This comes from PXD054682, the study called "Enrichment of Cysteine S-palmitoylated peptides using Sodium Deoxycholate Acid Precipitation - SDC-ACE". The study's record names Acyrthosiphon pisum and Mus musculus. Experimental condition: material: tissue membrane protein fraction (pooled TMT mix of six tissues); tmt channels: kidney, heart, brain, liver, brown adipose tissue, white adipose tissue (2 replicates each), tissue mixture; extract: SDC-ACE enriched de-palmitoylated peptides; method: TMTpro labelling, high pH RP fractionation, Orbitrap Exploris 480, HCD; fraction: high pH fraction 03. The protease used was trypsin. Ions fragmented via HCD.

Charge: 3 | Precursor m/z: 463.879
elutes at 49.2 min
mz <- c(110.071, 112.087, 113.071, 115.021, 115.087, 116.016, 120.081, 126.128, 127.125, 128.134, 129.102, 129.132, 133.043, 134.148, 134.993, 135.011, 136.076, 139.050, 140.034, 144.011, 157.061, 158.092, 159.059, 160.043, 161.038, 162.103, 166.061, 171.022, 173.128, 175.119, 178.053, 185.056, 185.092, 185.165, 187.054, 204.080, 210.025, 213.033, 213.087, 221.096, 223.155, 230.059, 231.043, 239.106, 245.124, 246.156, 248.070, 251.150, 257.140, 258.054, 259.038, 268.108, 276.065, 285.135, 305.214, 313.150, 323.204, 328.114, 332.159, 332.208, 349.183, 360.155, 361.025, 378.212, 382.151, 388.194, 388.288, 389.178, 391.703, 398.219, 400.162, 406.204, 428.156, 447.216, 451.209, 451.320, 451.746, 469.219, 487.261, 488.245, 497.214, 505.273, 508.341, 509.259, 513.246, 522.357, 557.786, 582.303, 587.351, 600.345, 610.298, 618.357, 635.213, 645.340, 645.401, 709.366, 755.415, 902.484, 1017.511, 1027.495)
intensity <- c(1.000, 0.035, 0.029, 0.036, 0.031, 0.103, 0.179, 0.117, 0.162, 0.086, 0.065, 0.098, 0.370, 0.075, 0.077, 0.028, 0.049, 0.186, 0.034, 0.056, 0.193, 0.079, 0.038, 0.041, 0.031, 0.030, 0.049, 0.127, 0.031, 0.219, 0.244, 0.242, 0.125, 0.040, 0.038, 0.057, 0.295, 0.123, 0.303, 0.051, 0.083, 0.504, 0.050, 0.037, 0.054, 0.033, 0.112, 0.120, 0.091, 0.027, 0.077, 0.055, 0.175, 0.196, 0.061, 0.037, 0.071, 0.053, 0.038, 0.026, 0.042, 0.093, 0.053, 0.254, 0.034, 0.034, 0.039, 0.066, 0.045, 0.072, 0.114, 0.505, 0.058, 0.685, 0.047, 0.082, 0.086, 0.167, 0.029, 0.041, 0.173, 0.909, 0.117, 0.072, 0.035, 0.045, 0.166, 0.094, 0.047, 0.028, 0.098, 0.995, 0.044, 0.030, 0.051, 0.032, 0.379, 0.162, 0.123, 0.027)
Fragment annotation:
imm. H 110.071
imm. R-NH3 112.087
imm. F 120.081
a1 133.043
y1-NH3 158.092
y1 175.119
internal DP-CO 185.092
internal DP 213.087
internal HL-CO 223.155
y2-NH3 245.124
a2 248.070
internal HL 251.150
internal FH-CO 257.140
b2-H2O 258.054
b2 276.065
internal FH 285.135
internal DPD 328.114
y3-NH3 332.159
y3 349.183
internal PDF 360.155
y7++ 378.212
y4-H2O 388.194
y4-NH3 389.178
internal FHL 398.219
internal DFH 400.162
y4 406.204
y8++ 451.746
y5-H2O 487.261
y5-NH3 488.245
internal PDFH 497.214
y5 505.273
y9++ 509.259
internal DFHL 513.246
y10++ 557.786
y6-H2O 600.345
internal PDFHL 610.298
y6 618.357
b5 635.213
internal PDFHLV 709.366
y7 755.415
y8 902.484
y9 1017.511
Putative peptide: C(cam)DPDFHLVGSSR - secure, 99%
Monoisotopic mass: 1388.6143 Da
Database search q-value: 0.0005
Protein: Gamma-aminobutyric acid type B receptor subunit 1 (Gabbr1, Q9WV18)